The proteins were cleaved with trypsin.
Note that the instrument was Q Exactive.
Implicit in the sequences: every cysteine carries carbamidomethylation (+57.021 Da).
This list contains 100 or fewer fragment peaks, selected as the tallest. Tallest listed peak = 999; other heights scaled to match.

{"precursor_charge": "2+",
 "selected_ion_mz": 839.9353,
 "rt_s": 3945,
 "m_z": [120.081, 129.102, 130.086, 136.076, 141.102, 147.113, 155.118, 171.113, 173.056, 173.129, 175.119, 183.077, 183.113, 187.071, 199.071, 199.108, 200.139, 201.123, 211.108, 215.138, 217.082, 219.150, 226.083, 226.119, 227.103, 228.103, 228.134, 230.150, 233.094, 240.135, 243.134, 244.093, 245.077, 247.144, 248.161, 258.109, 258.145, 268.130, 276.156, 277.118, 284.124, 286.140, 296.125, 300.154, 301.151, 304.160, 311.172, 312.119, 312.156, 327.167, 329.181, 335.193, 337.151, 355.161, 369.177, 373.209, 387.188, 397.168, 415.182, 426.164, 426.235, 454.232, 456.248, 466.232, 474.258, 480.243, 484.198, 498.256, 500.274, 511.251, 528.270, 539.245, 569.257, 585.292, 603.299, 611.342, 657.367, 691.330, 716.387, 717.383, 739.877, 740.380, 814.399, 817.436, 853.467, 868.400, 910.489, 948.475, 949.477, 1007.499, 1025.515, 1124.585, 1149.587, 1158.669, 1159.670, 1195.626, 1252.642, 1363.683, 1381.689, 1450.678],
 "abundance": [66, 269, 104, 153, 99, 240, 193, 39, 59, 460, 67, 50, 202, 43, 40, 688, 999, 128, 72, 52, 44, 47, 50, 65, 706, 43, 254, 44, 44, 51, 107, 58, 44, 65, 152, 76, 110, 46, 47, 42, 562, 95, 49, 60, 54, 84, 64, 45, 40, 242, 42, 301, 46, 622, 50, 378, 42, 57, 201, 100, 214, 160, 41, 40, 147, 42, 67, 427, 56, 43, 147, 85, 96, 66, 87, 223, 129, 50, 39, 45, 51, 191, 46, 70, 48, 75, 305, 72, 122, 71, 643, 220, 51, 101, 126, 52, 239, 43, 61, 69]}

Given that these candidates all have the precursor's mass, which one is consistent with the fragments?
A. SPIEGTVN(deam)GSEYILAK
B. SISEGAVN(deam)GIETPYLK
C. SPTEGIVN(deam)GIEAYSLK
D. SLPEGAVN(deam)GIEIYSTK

Best fit: D
b and y ions matched in the spectrum: 6 for A, 3 for B, 5 for C and 15 for D.

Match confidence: strong
Peak identities:
y1-H2O: 129.102
y1-NH3: 130.086
imm Y: 136.076
y1: 147.113
a2: 173.129
b2-H2O: 183.113
b2: 201.123
int(GAV): 228.134
y2-H2O: 230.150
y2: 248.161
int(EGA): 258.109
int(PEG): 284.124
int(AVN(deam)): 286.140
int(GIE): 300.154
y3: 335.193
int(PEGA): 355.161
int(N(deam)GIE): 415.182
int(PEGAV): 454.232
b5-H2O: 466.232
y4-H2O: 480.243
y4: 498.256
int(PEGAVN(deam)): 569.257
y5: 611.342
y14^2+: 739.877
y6: 740.380
y7: 853.467
y8: 910.489
y9-H2O: 1007.499
y9: 1025.515
y10: 1124.585
y11: 1195.626
y12: 1252.642
y13-H2O: 1363.683
y13: 1381.689